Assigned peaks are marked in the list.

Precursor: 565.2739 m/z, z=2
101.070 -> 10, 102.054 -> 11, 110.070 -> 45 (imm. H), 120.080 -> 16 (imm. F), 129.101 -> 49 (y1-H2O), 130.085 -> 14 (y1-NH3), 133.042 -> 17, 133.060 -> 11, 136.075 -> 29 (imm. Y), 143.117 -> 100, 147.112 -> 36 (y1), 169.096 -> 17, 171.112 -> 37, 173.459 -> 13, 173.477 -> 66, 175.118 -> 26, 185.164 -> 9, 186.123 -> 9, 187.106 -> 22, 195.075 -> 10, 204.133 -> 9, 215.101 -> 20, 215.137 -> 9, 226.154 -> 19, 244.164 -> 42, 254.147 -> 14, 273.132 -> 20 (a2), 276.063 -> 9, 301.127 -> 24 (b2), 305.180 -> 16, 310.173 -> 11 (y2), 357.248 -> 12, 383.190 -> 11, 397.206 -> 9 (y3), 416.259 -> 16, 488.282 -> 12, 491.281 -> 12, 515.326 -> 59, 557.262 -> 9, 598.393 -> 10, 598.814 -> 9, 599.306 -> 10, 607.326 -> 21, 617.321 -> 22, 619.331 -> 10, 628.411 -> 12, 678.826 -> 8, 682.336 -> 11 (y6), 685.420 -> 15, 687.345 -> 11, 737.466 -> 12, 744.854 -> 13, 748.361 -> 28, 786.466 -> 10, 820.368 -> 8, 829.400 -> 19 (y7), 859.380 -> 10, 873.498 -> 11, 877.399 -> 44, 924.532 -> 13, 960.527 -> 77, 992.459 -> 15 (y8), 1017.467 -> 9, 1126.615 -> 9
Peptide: HYFAVDSYK
Match confidence: fairly high, 90%
Modifications: none; Formula: C54H72N12O15; Calculated monoisotopic mass: 1128.5240 Da; Observed mass: 1128.533 Da

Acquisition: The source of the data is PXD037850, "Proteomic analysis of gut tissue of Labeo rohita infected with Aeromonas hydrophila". The sample analysed here came from Labeo rohita. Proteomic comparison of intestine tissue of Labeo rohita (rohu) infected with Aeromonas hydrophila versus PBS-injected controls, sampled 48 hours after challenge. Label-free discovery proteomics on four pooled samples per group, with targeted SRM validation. Conditions of this sample: material: intestine tissue; treatment: vehicle (PBS injection); time: 48 hours post infection. The peptides result from digestion with trypsin. The spectra come from Orbitrap Fusion, and fragmentation was by HCD.